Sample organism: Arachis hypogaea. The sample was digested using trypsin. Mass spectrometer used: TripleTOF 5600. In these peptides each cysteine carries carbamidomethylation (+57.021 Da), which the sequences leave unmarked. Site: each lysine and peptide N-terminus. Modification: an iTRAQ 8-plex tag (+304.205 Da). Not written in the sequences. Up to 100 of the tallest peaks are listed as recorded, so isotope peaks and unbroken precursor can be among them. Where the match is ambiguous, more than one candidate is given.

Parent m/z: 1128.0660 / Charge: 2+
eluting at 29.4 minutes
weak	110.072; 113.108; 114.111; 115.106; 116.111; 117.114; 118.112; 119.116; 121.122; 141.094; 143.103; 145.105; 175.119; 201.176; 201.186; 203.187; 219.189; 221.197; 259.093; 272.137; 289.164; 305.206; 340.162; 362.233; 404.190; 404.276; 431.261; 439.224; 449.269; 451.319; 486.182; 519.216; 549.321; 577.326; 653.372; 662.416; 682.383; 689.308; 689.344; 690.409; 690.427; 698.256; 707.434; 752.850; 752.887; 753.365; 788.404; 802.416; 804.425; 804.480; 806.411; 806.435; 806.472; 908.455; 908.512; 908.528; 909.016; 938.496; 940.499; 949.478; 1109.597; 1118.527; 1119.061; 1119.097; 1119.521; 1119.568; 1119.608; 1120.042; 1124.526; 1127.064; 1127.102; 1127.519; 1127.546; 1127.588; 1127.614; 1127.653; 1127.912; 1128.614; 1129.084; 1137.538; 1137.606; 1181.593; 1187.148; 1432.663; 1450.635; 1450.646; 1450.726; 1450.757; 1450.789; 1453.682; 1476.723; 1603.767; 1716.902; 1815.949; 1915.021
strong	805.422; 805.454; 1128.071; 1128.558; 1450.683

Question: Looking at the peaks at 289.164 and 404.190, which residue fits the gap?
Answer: The observed gap, 115.026, agrees with the residue mass of aspartate (D), 115.027.

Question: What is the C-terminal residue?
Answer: Arginine, symbol R.

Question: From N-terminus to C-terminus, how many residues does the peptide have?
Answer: 18 residues long.

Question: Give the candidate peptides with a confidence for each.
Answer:
#1 GSQLDPSESTFLGLDDNR | 99%

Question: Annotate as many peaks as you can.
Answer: 175.119 = y1; 289.164 = y2; 404.190 = y3; 519.216 = y4; 689.308 = y6; 802.416 = y7; 949.478 = y8; 1137.538 = y10; 1450.683 = y13; 362.233 = b1; 449.269 = b2; 577.326 = b3; 690.409 = b4; 805.422 = b5; 272.137 = y2-NH3; 1119.521 = y10-H2O; 1432.663 = y13-H2O; 431.261 = b2-H2O; 788.404 = b5-NH3; 549.321 = a3; 662.416 = a4; 1119.061 = precursor-H2O(2+); 113.108 = reporter ion; 114.111 = reporter ion; 115.106 = reporter ion; 116.111 = reporter ion; 117.114 = reporter ion; 118.112 = reporter ion; 119.116 = reporter ion; 121.122 = reporter ion; 1119.568 = precursor-H2O(2+)+i

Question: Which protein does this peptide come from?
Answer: Uncharacterized protein (Ahy_A10g049345, A0A445B6X0), residues 371 to 388.

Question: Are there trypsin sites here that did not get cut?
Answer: No site was missed.

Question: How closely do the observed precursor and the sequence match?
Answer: The deviation from the calculated m/z of 1128.0583 is +6.8 ppm.

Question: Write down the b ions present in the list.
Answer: b1, b2, b3, b4 and b5.